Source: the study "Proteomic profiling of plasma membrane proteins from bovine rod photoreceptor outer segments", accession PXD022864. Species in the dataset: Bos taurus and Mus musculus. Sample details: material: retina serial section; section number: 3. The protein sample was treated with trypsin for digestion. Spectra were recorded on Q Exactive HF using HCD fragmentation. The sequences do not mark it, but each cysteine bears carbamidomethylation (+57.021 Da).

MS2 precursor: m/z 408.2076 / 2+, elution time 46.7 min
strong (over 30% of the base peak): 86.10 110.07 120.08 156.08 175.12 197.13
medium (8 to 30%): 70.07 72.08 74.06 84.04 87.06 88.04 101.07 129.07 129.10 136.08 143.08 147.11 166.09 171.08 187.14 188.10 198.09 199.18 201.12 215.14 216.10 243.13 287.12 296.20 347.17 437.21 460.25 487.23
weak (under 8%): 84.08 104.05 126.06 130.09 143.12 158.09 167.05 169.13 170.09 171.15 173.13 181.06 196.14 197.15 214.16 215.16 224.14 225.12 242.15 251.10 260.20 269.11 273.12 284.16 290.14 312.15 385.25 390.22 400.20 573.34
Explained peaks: y1 156.08, Imm-L/I 86.10, Imm-H 110.07, y2 287.12, a2 188.10, y4 487.23, a1 87.06, b2 216.10, b2-18 198.09, Imm-T 74.06, y2-18 269.11, Imm-M 104.05, b3-17 312.15, y3 400.20
Call: NTLSLMH
ID confidence: good
Molecular formula: C34H58N10O11S; Calculated monoisotopic mass: 814.4007 Da; Precursor mass error: -0.1 ppm; Cleavages seen: 5 of 6; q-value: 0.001; Precursor neutral mass: 814.401 Da; Specificity: one end was not made by the enzyme; Order taken from the database: N1-T2